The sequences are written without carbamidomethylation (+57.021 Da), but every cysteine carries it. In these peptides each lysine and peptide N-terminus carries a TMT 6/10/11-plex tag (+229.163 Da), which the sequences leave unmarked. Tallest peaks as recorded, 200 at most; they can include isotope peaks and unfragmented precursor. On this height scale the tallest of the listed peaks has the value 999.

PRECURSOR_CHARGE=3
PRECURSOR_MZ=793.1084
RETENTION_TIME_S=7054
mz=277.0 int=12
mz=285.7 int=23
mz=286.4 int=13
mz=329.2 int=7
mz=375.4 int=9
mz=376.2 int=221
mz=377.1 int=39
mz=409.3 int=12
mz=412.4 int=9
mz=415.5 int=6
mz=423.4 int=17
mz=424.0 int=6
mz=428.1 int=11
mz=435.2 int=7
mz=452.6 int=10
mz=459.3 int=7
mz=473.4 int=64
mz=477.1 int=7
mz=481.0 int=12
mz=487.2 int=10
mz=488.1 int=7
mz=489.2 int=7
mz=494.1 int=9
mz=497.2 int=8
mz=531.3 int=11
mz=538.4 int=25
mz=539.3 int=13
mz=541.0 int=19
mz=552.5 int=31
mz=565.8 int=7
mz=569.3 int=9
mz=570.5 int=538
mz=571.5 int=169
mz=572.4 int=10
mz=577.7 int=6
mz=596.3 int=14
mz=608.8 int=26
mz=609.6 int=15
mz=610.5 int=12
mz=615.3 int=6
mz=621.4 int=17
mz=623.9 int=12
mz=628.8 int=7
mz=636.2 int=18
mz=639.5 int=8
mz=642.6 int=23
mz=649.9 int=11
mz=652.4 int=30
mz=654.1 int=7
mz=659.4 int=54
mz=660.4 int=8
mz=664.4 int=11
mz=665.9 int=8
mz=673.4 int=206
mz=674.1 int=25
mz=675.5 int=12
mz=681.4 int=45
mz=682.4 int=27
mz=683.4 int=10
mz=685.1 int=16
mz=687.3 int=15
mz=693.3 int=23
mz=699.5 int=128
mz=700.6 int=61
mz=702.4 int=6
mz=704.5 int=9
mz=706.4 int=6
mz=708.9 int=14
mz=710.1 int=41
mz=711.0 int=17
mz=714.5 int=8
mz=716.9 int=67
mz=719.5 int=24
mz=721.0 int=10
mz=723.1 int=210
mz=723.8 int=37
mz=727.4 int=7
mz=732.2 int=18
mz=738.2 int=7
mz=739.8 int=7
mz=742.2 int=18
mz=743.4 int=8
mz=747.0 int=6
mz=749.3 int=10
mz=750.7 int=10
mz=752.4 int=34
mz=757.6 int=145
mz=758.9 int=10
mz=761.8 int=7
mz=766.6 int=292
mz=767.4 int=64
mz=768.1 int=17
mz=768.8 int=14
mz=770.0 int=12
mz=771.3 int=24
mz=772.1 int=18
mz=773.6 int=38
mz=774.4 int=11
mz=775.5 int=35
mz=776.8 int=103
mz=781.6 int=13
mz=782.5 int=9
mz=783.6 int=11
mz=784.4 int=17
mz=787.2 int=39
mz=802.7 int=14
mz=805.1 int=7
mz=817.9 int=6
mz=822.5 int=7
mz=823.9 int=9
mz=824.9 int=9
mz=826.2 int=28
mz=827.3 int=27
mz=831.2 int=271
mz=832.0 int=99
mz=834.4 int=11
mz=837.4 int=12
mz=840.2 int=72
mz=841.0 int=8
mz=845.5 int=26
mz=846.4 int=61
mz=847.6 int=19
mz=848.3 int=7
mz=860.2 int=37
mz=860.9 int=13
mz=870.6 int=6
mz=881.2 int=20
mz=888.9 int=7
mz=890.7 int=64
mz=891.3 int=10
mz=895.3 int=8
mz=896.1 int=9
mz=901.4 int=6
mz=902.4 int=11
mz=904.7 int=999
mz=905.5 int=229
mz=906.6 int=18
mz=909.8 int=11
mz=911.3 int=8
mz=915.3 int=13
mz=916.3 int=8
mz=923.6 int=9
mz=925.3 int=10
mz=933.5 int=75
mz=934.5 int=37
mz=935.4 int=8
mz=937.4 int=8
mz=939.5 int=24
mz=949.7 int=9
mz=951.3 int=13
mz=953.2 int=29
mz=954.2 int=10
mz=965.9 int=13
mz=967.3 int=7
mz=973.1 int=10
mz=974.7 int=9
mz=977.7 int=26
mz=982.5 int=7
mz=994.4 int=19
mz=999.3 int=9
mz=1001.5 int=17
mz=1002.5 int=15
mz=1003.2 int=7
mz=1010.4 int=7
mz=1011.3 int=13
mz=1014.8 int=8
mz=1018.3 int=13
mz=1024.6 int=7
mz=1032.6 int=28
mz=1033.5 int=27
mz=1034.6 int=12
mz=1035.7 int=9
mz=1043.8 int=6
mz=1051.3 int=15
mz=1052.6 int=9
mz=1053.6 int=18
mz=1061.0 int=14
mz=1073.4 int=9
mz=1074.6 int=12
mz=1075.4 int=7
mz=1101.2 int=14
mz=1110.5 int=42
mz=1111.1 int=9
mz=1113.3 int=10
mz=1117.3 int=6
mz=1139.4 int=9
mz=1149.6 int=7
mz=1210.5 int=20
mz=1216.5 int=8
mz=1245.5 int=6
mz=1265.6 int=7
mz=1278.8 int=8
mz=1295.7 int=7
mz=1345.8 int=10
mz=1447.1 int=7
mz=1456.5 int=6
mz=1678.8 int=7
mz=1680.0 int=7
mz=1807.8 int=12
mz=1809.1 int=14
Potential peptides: {"EKEEELEVSFEPPK": "near certain"}
Mods: only the fixed ones | Precursor mass error: +0.0 ppm | Bonds covered: 9 of 13 | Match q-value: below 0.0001 | Source protein: 2'-5'-oligoadenylate synthase 2 (OAS2, P29728) | Species: Homo sapiens | Measured neutral mass: 2376.303 Da | Order not fixed by the main ion series: E1-E3, E4-L6
Fragment ions:
m/z 285.7: y_3++
m/z 376.2: y_1
m/z 377.1: y_1 13C
m/z 473.4: y_2
m/z 570.5: y_3
m/z 571.5: y_3 13C
m/z 608.8: b_6++
m/z 673.4: b_7++
m/z 681.4: y_4-H2O
m/z 699.5: y_4
m/z 700.6: y_4 13C
m/z 723.1: b_8++
m/z 757.6: b_9-H2O++
m/z 766.6: b_9++
m/z 831.2: b_10-H2O++ or y_12++
m/z 840.2: b_10++
m/z 845.5: b_3
m/z 846.4: y_5
m/z 847.6: y_5 13C
m/z 904.7: b_11++
m/z 933.5: y_6
m/z 934.5: y_6 13C
m/z 953.2: b_12++
m/z 1032.6: y_7

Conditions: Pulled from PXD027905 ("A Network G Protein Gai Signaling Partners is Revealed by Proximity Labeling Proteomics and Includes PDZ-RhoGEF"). The biological material was derived from Homo sapiens. Peptides were produced with trypsin as the protease. Mass spectrometer Orbitrap Fusion, fragmentation CID. Fragment masses are of low resolution, good to about 0.5 m/z.